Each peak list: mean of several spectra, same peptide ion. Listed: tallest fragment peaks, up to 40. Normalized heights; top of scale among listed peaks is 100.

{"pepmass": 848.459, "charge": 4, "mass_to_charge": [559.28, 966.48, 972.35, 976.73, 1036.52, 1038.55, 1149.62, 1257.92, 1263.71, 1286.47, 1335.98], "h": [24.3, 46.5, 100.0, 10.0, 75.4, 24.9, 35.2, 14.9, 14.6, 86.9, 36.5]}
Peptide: IM(ox)TDPFVGSLTFVRIYSGKLIAGSYVLNANK 60%
Fragment annotation: 559.28 y5, 1036.52 y10, 1149.62 y11 +I, 1257.92 y23^2+, 1286.47 y24^2+ +G, 1335.98 y25^2+ +V, 976.73 b27-18^3+, 972.35 b17^2+ or y27^3+

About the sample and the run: The analysed material came from Zea mays. These are HCD spectra. Fragments were measured at unit resolution, so match them within 0.5 m/z.